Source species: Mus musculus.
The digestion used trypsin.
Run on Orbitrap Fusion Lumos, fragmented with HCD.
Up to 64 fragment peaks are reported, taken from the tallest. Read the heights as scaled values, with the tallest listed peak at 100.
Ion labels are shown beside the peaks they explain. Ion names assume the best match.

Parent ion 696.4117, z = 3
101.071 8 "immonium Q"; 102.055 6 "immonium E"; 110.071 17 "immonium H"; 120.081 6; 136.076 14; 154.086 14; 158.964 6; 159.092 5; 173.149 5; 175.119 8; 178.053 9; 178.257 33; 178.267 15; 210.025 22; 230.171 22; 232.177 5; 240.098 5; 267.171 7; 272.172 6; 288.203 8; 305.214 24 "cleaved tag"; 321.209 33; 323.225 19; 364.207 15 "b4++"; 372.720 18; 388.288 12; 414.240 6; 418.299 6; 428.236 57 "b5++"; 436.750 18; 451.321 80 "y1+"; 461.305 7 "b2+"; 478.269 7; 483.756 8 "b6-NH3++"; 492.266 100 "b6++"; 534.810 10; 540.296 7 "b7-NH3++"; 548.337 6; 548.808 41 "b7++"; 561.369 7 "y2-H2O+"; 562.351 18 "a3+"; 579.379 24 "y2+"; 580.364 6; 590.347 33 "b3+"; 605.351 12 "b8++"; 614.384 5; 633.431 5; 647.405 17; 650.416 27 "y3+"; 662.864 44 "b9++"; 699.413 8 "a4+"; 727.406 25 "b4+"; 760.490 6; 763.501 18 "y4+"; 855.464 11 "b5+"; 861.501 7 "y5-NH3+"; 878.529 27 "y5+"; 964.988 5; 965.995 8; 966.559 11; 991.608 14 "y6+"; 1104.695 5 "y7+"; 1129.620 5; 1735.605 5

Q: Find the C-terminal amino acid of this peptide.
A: K, that is, lysine.

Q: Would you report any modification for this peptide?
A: Yes, this peptide has a TMTpro tag on the N-terminus and a TMTpro tag on K13.

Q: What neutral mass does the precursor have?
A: In daltons, 2086.213, from (m/z − 1.00728) × 3.

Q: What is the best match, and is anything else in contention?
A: [+304.2071]-GVEHQQLLDLAQK[+304.2071] [0.99]

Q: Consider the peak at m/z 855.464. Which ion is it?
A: Ion b5+ is the peak at m/z 855.464: the first 5 residues (GVEHQ), charge 1+.